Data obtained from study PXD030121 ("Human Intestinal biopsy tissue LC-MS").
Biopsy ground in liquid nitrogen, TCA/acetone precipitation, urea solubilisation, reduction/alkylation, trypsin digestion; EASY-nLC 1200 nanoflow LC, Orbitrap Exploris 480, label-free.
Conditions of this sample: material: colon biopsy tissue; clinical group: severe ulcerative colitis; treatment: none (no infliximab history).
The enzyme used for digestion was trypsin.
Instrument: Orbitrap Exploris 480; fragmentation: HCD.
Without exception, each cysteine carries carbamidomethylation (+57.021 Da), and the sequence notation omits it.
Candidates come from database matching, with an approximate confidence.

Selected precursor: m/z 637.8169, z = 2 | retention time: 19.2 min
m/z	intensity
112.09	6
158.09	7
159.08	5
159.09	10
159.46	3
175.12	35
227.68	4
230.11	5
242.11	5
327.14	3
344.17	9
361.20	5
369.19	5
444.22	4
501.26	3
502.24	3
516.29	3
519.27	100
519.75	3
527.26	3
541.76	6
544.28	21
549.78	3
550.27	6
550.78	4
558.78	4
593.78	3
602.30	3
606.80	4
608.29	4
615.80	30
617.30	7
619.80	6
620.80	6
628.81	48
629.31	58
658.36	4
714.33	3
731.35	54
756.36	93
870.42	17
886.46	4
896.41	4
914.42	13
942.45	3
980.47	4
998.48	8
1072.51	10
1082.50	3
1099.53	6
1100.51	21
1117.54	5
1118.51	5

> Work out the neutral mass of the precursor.
The expression (m/z − 1.00728) × 2 evaluates to 1273.619 Da.

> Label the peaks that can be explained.
y1 = 175.12, y2 = 361.20, y4 = 519.27, y6 = 731.35, y7²⁺ = 444.22, y9²⁺ = 558.78, y10²⁺ = 602.30, b2 = 159.08, b5 = 544.28, b7 = 756.36, b9 = 914.42, b10 = 1100.51, y1-NH3 = 158.09, y2-NH3 = 344.17, y4-H2O = 501.26, y4-NH3 = 502.24, y7-NH3 = 870.42, y8-NH3 = 998.48, y9-NH3 = 1099.53, y9-H2O²⁺ = 549.78, y9-NH3²⁺ = 550.27, y10-NH3²⁺ = 593.78, b3-H2O = 242.11, b10-H2O = 1082.50, b10-H2O²⁺ = 541.76, a5 = 516.29, a10 = 1072.51, prec-H2O²⁺ = 628.81, prec-NH3²⁺ = 629.31, internal-TQ = 230.11, internal-RPD = 369.19, imm R-NH3 = 112.09, imm W = 159.09

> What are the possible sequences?
ASTQRPDGTWR
Reliability: 99%

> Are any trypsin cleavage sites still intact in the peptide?
It has none.

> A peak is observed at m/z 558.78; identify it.
The ion y9²⁺ accounts for m/z 558.78: the last 9 residues (TQRPDGTWR), charge 2+.